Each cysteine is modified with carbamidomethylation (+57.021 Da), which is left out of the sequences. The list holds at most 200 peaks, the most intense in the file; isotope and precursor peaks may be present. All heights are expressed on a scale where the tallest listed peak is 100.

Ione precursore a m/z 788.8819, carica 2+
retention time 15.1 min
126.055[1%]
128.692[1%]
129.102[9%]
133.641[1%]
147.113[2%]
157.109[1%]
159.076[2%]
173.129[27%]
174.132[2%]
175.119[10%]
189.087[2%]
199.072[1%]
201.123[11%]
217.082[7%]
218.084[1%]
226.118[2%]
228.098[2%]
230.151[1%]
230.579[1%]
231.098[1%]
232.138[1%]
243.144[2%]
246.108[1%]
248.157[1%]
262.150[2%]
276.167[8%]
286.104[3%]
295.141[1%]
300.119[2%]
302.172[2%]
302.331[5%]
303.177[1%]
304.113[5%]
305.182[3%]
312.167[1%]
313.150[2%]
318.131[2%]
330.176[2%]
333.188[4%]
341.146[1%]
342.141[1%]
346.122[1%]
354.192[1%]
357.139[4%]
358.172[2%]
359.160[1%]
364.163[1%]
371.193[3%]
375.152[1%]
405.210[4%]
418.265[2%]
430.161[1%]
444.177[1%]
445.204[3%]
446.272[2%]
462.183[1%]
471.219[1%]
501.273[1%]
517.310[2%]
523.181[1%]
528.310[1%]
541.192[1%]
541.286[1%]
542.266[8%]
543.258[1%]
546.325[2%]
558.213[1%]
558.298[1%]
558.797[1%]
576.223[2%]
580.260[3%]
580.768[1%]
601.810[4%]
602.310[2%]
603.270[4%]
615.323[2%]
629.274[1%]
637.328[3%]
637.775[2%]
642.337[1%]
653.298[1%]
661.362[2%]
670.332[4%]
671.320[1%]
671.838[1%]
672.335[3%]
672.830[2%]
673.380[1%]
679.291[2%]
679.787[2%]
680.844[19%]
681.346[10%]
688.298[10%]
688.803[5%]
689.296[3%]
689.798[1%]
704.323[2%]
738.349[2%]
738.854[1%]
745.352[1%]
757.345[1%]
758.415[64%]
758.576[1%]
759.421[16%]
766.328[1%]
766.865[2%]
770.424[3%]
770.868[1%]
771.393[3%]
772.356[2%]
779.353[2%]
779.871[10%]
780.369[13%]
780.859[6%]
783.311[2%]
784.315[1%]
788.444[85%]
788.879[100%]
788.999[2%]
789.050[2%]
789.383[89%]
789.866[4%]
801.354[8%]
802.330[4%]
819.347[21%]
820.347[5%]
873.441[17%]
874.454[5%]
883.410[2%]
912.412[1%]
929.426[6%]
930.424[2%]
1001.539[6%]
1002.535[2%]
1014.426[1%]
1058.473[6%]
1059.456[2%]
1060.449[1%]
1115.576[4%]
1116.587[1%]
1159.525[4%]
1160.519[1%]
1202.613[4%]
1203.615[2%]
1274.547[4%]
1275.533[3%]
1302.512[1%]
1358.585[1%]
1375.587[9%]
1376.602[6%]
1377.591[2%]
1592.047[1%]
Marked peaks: 175.119 -> y1 | 262.150 -> y2 | 333.188 -> y3 | 446.272 -> y4 | 517.310 -> y5 | 661.362 -> y7 | 758.415 -> y8 | 873.441 -> y9 | 1001.539 -> y10 | 501.273 -> y10(2+) | 1115.576 -> y11 | 558.298 -> y11(2+) | 1202.613 -> y12 | 601.810 -> y12(2+) | 637.328 -> y13(2+) | 680.844 -> y14(2+) | 217.082 -> b2 | 304.113 -> b3 | 375.152 -> b4 | 462.183 -> b5 | 576.223 -> b6 | 704.323 -> b7 | 819.347 -> b8 | 157.109 -> y1-18 | 671.838 -> y14-18(2+) | 672.335 -> y14-17(2+) | 199.072 -> b2-18 | 286.104 -> b3-18 | 357.139 -> b4-18 | 444.177 -> b5-18 | 558.213 -> b6-18 | 189.087 -> a2 | 779.871 -> p-18(2+) | 780.369 -> p-17(2+) | 788.879 -> p(2+) | 159.076 -> internal SA | 228.098 -> internal SAS-18 | 243.144 -> internal NK | 246.108 -> internal SAS | 312.167 -> internal SNK-18 | 313.150 -> internal PGSA | 330.176 -> internal SNK | 358.172 -> internal NKD | 445.204 -> internal SNKD | 218.084 -> b2 13C | 558.797 -> y11(2+) 13C | 602.310 -> y12(2+) 13C | 681.346 -> y14(2+) 13C | 759.421 -> y8 13C | 789.383 -> p(2+) 13C | 820.347 -> b8 13C | 1002.535 -> y10 13C | 1116.587 -> y11 13C | 1203.615 -> y12 13C
ID: TDSASNKDPGSAIASR
Confidence: 0.99
Lower-ranked matches: nothing close
Molecular formula: C62H105N21O27 | Monoisotopic mass: 1575.7489 Da | Error: +0.2 ppm | Intensity explained: 57% | Observed mass: 1575.749 Da | Residues the ladder does not order: T1-D2, G10-S11

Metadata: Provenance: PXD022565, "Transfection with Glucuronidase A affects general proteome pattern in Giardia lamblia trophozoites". Organism of origin: Giardia duodenalis assemblage B. The sample: strain: WBC6; material: trophozoites; genotype: wild type (untransfected); medium: modified TYI-S-33. Protease used: trypsin. Recorded with HCD fragmentation (instrument: Q Exactive HF).